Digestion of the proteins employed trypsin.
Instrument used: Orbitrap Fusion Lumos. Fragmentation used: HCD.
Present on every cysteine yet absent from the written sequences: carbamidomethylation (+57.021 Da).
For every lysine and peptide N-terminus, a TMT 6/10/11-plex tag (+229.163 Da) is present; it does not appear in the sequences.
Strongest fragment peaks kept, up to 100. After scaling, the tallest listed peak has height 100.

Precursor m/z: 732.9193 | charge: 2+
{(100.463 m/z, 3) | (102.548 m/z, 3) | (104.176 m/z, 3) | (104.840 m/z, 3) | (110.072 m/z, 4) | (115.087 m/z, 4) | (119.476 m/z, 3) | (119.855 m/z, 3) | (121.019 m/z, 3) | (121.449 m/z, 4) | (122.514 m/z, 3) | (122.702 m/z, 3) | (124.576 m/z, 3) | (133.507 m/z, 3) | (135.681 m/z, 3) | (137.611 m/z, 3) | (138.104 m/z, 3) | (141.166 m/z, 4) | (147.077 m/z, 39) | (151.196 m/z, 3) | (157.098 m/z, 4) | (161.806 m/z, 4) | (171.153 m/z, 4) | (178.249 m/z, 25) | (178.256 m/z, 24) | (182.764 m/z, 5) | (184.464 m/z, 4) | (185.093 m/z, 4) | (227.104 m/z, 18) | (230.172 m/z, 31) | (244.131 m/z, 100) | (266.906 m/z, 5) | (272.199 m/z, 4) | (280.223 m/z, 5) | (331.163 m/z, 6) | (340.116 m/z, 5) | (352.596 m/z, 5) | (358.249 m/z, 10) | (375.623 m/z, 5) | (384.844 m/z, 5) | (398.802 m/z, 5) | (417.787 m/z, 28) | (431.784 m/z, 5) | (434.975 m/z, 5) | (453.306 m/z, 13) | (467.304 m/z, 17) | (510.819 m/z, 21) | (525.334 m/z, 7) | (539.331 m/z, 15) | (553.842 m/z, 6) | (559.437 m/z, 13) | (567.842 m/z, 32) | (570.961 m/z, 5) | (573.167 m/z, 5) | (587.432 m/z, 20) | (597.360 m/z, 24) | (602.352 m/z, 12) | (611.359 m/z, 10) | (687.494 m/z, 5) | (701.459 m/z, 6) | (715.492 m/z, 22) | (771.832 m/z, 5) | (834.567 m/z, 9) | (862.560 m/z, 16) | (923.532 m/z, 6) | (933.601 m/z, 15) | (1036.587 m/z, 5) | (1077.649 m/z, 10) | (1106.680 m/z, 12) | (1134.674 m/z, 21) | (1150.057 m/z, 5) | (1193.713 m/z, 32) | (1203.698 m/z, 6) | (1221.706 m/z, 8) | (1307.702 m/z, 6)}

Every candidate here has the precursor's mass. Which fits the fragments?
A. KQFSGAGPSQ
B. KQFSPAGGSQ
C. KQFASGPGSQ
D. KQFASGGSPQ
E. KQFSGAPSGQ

Option D. Counting the matched b and y ions gives 9 for A, 4 for B, 8 for C, 14 for D and 6 for E.

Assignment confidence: 0.99
Peak identities: 147.077 -> y1, 244.131 -> y2, 331.163 -> y3, 587.432 -> b1, 715.492 -> b2, 862.560 -> b3, 933.601 -> b4, 510.819 -> b5++, 1077.649 -> b6, 539.331 -> b6++, 1134.674 -> b7, 567.842 -> b7++, 1221.706 -> b8, 611.359 -> b8++, 227.104 -> y2-NH3, 1203.698 -> b8-H2O, 602.352 -> b8-H2O++, 559.437 -> a1, 687.494 -> a2, 834.567 -> a3, 1106.680 -> a7, 1193.713 -> a8, 157.098 -> SP-CO internal, 185.093 -> SP internal, 230.172 -> whole tag